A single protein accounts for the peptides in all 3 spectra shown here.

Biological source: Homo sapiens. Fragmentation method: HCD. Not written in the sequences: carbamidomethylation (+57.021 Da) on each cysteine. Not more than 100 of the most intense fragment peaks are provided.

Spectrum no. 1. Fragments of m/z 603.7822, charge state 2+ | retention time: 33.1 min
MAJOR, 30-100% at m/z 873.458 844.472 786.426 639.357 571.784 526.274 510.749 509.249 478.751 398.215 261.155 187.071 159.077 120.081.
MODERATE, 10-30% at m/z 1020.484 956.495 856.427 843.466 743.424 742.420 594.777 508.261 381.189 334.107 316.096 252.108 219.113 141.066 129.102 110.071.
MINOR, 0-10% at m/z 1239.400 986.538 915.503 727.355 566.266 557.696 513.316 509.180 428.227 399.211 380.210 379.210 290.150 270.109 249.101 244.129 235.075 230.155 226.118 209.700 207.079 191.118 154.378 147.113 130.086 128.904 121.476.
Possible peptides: {"GEM[Oxidation]SFLQHNK": "high"}
What each peak is:
873.458,y7
398.215,y3
639.357,y5
261.155,y2
187.071,b2
786.426,y6
571.784,prec-CH4SO²⁺
510.749,y8²⁺
509.249,y4-NH3
478.751,y8-CH4SO²⁺
159.077,a2
120.081,imm. F
526.274,y4
334.107,b3
508.261,y4-H2O
856.427,y7-NH3
129.102,y1-H2O
956.495,y8-CH4SO
381.189,y3-NH3
252.108,int HN
316.096,b3-H2O
110.071,imm. H
1020.484,y8
594.777,prec-H2O²⁺
235.075,int M[Oxidation]S
566.266,y9-H2O²⁺
270.109,b3-CH4SO
147.113,y1
207.079,int M[Oxidation]S-CO
244.129,y2-NH3
428.227,y7-H2O²⁺
379.210,int LQH
130.086,y1-NH3

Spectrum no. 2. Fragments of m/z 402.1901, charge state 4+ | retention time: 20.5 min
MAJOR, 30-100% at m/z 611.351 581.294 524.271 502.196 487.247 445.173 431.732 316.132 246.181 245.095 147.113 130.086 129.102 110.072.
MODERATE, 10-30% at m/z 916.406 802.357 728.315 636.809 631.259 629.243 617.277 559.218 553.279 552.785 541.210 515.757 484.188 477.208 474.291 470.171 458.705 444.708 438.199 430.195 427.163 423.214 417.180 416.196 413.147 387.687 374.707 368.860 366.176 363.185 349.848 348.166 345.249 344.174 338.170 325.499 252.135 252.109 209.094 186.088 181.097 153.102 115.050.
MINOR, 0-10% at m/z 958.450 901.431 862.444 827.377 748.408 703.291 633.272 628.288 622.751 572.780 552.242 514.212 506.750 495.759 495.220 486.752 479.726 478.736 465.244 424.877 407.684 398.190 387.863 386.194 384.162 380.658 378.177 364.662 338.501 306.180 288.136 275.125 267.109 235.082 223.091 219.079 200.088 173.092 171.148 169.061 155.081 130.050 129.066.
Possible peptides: {"PM[Oxidation]AEGGGQNHHEVVK": "high"}
What each peak is:
316.132,b3
245.095,b2
147.113,y1
129.102,y1-H2O
130.086,y1-NH3
445.173,b4
611.351,y5
487.247,y8-NH3²⁺
524.271,y9²⁺
246.181,y2
581.294,y11²⁺
502.196,b5
431.732,y7²⁺
110.072,imm. H
368.860,y10³⁺
349.848,y9³⁺
552.785,y10²⁺
345.249,y3
484.188,b5-H2O
636.809,y12-H2O²⁺
374.707,y6²⁺
474.291,y4
181.097,b2-CH4SO
515.757,y9-NH3²⁺
438.199,b5-CH4SO
252.135,b3-CH4SO
115.050,int GG
631.259,b12²⁺
417.180,a4
427.163,b4-H2O
541.210,b6-H2O
423.214,y7-NH3²⁺
186.088,int GQ
252.109,int NH
366.176,int HEV
559.218,b6
348.166,int HEV-H2O
465.244,int HEVV
306.180,y5²⁺
486.752,y8-H2O²⁺
748.408,y6
387.863,y11³⁺
219.079,int M[Oxidation]A
386.194,prec-CH4SO⁴⁺
288.136,a3
572.780,y11-NH3²⁺
495.220,b6-CH4SO
267.109,int HE
495.759,y8²⁺
275.125,int HH
862.444,y7
552.242,b7-CH4SO

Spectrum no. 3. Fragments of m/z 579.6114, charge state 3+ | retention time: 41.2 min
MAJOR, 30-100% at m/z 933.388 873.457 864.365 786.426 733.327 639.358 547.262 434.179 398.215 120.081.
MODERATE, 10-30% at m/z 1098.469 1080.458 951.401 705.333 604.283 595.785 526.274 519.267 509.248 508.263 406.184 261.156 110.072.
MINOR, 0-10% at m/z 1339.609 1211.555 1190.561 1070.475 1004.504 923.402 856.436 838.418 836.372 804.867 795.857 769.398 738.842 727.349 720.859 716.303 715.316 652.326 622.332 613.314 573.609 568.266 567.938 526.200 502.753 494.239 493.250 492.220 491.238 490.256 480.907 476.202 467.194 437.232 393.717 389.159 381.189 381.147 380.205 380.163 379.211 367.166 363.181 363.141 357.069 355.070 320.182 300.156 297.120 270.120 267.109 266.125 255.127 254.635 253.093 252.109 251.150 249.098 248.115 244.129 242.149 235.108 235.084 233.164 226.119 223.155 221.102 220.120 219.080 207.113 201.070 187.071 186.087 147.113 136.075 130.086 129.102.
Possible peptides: {"[Gln->pyro-Glu]-QGQHIGEMSFLQHNK": "high"}
What each peak is:
733.327,b7
120.081,imm. F
639.358,y5
933.388,b9-H2O
434.179,b4
398.215,y3
547.262,b5
873.457,y7
786.426,y6
864.365,b8
509.248,y4-NH3
261.156,y2
526.274,y4
951.401,b9
604.283,b6
519.267,a5
110.072,imm. H
406.184,a4
508.263,y4-H2O
1080.458,b10-H2O
595.785,y10²⁺
705.333,a7
1098.469,b10
252.109,int HN
207.113,int SF-CO
437.232,y7²⁺
502.753,y8²⁺
320.182,y5²⁺
129.102,y1-H2O
622.332,y5-NH3
467.194,b9-H2O²⁺
476.202,b9²⁺
147.113,y1
379.211,int QHI
393.717,y6²⁺
381.189,y3-NH3
856.436,y7-NH3
720.859,y12²⁺
769.398,y6-NH3
130.086,y1-NH3
244.129,y2-NH3
573.609,prec-H2O³⁺
652.326,y11²⁺
1339.609,b12
187.071,int GE
1004.504,y8
480.907,y12³⁺
493.250,int LQHN
380.205,y3-H2O
836.372,a8
716.303,b7-NH3
1070.475,a10
235.108,int SF
1211.555,b11
266.125,int QH
219.080,int MS
795.857,b14²⁺
297.120,b3
367.166,b7²⁺
738.842,b13²⁺
201.070,int MS-H2O
242.149,int LQ
715.316,b7-H2O
223.155,int HI-CO
255.127,y4-NH3²⁺
494.239,y8-NH3²⁺
1190.561,y10
186.087,int GQ
300.156,int IGE
923.402,a9
251.150,int HI

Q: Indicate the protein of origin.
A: Vascular endothelial growth factor A, long form (VEGFA, P15692).

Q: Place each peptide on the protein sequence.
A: PMAEGGGQNHHEVVK (208-222), QGQHIGEMSFLQHNK (293-307), GEMSFLQHNK (298-307).

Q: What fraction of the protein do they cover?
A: 30 of its 395 residues (8%).